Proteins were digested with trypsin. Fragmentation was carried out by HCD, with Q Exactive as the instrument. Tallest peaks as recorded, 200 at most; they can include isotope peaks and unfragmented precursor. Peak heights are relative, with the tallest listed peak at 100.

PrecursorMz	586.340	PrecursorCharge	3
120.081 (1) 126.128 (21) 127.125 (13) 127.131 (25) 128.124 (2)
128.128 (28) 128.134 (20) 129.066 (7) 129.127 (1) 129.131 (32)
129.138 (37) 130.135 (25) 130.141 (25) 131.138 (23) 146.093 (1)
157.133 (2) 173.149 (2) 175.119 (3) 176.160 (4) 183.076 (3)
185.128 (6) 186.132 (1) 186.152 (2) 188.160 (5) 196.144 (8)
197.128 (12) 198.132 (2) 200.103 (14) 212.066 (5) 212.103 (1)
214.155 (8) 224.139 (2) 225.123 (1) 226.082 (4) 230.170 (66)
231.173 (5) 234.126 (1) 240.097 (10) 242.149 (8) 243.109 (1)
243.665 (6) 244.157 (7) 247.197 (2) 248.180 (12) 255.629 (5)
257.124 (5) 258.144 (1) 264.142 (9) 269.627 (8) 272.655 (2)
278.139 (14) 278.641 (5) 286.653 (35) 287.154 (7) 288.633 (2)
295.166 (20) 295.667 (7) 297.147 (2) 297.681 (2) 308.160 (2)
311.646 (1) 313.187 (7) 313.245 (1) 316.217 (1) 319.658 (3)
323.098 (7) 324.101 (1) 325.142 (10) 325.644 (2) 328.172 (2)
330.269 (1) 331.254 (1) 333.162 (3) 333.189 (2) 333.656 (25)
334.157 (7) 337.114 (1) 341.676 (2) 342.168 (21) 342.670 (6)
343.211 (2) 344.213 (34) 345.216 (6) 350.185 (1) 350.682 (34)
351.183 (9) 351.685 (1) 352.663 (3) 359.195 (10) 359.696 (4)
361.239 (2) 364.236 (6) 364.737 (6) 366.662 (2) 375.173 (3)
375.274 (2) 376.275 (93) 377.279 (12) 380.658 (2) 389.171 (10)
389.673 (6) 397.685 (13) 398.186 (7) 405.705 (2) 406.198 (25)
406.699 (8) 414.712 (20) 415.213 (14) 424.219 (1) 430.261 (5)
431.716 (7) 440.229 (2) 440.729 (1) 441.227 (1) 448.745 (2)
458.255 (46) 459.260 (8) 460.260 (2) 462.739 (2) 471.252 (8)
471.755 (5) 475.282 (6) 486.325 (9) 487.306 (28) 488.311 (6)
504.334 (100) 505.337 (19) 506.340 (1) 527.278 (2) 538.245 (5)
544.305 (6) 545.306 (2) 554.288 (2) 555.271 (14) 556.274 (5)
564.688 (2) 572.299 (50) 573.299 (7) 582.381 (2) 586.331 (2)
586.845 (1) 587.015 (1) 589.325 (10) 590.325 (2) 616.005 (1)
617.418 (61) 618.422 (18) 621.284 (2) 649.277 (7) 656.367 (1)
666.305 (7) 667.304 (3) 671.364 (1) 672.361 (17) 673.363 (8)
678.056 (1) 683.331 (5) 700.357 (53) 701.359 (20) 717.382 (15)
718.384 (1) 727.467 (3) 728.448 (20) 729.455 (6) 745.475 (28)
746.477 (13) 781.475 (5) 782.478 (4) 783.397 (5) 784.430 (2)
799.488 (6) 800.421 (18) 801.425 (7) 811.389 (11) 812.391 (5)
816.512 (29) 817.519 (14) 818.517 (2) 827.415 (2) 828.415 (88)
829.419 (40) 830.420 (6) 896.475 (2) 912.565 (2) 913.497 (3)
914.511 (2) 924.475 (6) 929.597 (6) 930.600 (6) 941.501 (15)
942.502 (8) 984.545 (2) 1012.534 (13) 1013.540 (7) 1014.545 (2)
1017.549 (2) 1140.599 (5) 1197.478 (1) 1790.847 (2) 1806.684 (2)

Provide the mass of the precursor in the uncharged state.
The calculation (m/z − 1.00728) × 3 returns 1755.998 Da.

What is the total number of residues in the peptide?
11 residues long.

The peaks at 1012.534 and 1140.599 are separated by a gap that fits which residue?
Peak-to-peak difference 128.065; matches glutamine (Q), residue mass 128.059.

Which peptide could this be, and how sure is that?
(tmt)-NNNQQLAQLQK(tmt) (high)

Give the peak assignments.
reporter	126.128
reporter	127.125
reporter	127.131
reporter	128.124
reporter	128.128
reporter	128.134
reporter	129.127
reporter	129.131
reporter	129.138
reporter	130.135
reporter	130.141
reporter	131.138
int LA-CO	157.133
int LA	185.128
int LA isotope	186.132
int AQ	200.103
int QL-CO	214.155
cleaved tag	230.170
cleaved tag isotope	231.173
int QL	242.149
int NQ	243.109
y2-NH3^2	244.157
int QQ	257.124
int QLA	313.187
a1	316.217
b1	344.213
b1 isotope	345.216
y1	376.275
y1 isotope	377.279
a2	430.261
b2	458.255
b2 isotope	459.260
b2 2nd isotope	460.260
y2-H2O	486.325
y2-NH3	487.306
y2-NH3 isotope	488.311
y2	504.334
y2 isotope	505.337
y2 2nd isotope	506.340
a3	544.305
a3 isotope	545.306
b3-H2O	554.288
b3-NH3	555.271
b3-NH3 isotope	556.274
b3	572.299
b3 isotope	573.299
y3	617.418
y3 isotope	618.422
a4	672.361
a4 isotope	673.363
b4-NH3	683.331
b4	700.357
b4 isotope	701.359
y4-H2O	727.467
y4-NH3	728.448
y4-NH3 isotope	729.455
y4	745.475
y4 isotope	746.477
y5-NH3	799.488
a5	800.421
a5 isotope	801.425
b5-NH3	811.389
b5-NH3 isotope	812.391
y5	816.512
y5 isotope	817.519
y5 2nd isotope	818.517
b5	828.415
b5 isotope	829.419
b5 2nd isotope	830.420
y6-NH3	912.565
b6-NH3	924.475
y6	929.597
y6 isotope	930.600
b6	941.501
b6 isotope	942.502
a7	984.545
b7	1012.534
b7 isotope	1013.540
b7 2nd isotope	1014.545
b8	1140.599

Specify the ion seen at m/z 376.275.
The signal at m/z 376.275 is annotated y1: the last residue (K), charge 1+.

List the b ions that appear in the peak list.
b1, b2, b3, b4, b5, b6, b7 and b8.